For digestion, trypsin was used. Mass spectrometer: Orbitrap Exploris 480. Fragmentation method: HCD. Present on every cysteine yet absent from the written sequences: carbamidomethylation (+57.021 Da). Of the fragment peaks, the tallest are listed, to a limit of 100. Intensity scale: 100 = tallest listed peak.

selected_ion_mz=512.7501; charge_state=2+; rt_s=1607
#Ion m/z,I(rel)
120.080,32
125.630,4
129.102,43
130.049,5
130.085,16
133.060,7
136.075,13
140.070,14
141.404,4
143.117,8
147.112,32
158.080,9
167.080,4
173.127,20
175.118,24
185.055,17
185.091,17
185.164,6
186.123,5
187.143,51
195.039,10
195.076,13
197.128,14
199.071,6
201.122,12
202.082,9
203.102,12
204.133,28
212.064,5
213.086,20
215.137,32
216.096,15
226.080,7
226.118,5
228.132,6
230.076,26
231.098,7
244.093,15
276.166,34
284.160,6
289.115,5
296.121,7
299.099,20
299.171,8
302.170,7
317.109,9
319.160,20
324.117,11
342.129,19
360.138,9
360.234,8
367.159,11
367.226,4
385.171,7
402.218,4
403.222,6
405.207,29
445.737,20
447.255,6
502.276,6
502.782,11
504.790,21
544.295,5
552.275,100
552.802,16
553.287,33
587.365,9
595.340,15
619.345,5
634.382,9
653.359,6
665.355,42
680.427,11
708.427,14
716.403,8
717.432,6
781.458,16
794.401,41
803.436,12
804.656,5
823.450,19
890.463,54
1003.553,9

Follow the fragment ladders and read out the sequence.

Neutral precursor mass: 1023.486 Da, from m/z 512.7501 at charge 2+.

The y series goes from the C-terminus, and its starting value is water plus a proton (19.018):
y1 175.118: +156.100 = R
y2 276.166: +101.048 = T
y3 405.207: +129.041 = E
y4 552.275: +147.068 = F
y5 665.355: +113.080 = L/I
y6 794.401: +129.046 = E
Between the last y ion and the whole peptide (MH+): 230.09 = a gap that may be E + T, or M + V (this step gives no order)

b-ion ladder, read starting at the N-terminus, from a single proton (1.007):
b2 231.098: +230.091 = a gap that may be E + T, or M + V (this step gives no order)
b3 360.138: +129.040 = E

Reading, N- to C-terminus: <230.091>ELFETR (unresolved stretches are given as masses). L = Leu or Ile.

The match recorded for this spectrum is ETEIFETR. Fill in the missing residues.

230.091 = ET (calculated 230.090)
Calculated mass 1023.487 Da; observed 1023.486 Da.

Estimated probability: 99%
Fragment annotation:
| m/z | ion |
|---|---|
| 175.12 | y1 |
| 276.17 | y2 |
| 405.21 | y3 |
| 552.28 | y4 |
| 665.36 | y5 |
| 794.40 | y6 |
| 231.10 | b2 |
| 360.14 | b3 |
| 213.09 | b2-H2O |
| 342.13 | b3-H2O |
| 203.10 | a2 |
| 120.08 | imm. F |